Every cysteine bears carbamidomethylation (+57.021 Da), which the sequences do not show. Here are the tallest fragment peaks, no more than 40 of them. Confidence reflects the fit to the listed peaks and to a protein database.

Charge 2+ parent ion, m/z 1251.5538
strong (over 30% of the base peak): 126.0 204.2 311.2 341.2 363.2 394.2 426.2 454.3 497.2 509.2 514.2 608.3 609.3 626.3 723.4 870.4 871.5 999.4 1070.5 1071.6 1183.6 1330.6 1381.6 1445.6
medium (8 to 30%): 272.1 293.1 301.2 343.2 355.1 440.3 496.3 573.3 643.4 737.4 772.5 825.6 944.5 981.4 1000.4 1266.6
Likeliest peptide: AQGDGLETATIDM[Oxidation]LAEFDVDCSK
Estimated confidence: near certain, 98%
Molecular formula: C103H164N26O42S2
Calculated monoisotopic mass: 2501.0938 Da
Backbone bonds with an ion: 12 of 22
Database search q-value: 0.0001
Observed mass: 2501.093 Da
Stretches of unproven order: A1-T8, A9-T10, C21-K23
Matched peaks:
y8 999.4
y9 1070.5
y7 870.4
y4 509.2
y5 608.3
y6 723.4
y3 394.2
y10 1183.6
y9 M+1 1071.6
y5 M+1 609.3
y12 1445.6
a6 514.2
y11 1330.6
y7 M+1 871.5
b4-NH3 355.1
y8 M+1 1000.4
b8 772.5
y8-H2O or y17^2 981.4
b10 944.5
a7 643.4

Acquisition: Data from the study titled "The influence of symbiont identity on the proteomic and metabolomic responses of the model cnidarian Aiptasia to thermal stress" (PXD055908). The origin of the sample is Exaiptasia diaphana. Conditions of this sample: material: host tissue fraction (symbionts removed). Protease: trypsin. The instrument was Orbitrap Fusion Lumos, and the fragmentation method was HCD. Fragment m/z values are accurate only to about 0.5.